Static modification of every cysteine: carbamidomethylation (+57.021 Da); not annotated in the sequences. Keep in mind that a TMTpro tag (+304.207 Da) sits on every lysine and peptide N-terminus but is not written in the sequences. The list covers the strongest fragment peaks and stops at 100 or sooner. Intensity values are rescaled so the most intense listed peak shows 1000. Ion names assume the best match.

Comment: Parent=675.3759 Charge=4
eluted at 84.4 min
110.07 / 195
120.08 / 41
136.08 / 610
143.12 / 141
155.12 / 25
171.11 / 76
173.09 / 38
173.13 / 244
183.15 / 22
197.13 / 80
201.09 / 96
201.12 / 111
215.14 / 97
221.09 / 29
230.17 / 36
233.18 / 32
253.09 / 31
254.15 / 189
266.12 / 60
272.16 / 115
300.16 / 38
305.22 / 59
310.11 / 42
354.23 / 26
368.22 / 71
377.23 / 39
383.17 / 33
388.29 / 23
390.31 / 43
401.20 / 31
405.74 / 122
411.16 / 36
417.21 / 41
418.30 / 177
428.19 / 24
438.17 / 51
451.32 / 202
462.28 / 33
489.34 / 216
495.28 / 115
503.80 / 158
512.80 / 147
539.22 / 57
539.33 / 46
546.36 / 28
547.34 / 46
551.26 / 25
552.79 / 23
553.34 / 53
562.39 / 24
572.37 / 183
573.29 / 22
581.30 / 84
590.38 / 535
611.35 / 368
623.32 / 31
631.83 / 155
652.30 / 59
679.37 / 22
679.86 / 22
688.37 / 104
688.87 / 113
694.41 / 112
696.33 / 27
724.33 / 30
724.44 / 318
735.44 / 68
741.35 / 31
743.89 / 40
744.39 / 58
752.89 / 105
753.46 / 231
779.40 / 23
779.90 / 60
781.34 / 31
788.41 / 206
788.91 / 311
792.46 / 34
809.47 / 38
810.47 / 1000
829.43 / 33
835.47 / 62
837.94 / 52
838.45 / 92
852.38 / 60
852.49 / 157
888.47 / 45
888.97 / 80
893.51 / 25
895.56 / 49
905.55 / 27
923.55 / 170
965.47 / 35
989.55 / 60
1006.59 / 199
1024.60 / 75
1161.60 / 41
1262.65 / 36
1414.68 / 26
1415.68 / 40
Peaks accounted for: {"110.07": "Imm-H", "136.08": "Imm-Y", "143.12": "internal GI-CO", "171.11": "internal GI", "173.09": "internal AT", "173.13": "internal TV-CO", "197.13": "internal IT-H2O", "201.09": "internal AE", "201.12": "internal TV", "215.14": "internal IT", "221.09": "internal YG", "253.09": "internal DH", "254.15": "internal GIT-H2O", "266.12": "internal HQ", "272.16": "internal GIT", "300.16": "internal VAE", "305.22": "cleaved tag", "310.11": "internal GDH", "390.31": "a1", "401.20": "internal TVAE", "411.16": "internal TGDH", "418.30": "b1", "438.17": "internal GDHQ", "451.32": "y1", "489.34": "b2", "495.28": "y5++", "552.79": "y6++", "562.39": "a3", "572.37": "b3-H2O", "581.30": "y7++", "590.38": "b3", "611.35": "y2", "631.83": "y8++", "679.37": "y9-H2O++", "679.86": "y9-NH3++", "688.37": "y9++", "688.87": "y9++ isotope", "724.44": "y3", "735.44": "b4-H2O", "743.89": "y10-H2O++", "744.39": "y10-NH3++", "752.89": "y10++", "779.40": "y11-H2O++", "779.90": "y11-NH3++", "788.41": "y11++", "788.91": "y11++ isotope", "792.46": "b5-H2O", "810.47": "b5", "829.43": "y12-NH3++", "835.47": "y4-NH3", "837.94": "y12++", "838.45": "y12++ isotope", "852.49": "y4", "888.47": "y13++", "888.97": "y13++ isotope", "895.56": "a6", "923.55": "b6", "989.55": "y5", "1006.59": "b7-H2O", "1024.60": "b7", "1161.60": "y7", "1262.65": "y8"}
Ranking:
* LATYGITVAELTGDHQLCK: 99%
Chemical formula: C107[13C]14H198N26[15N]4O36S; Intensity explained: 81%; Bonds covered: 17 of 18; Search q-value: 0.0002; Source protein: U5 small nuclear ribonucleoprotein 200 kDa helicase (SNRNP200, O75643); Residues: 559-577

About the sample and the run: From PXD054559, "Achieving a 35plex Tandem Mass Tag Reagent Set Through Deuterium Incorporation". Derived from Homo sapiens. Conditions of this sample: material: cells. The digestion used trypsin. For these spectra the fragmentation method was HCD.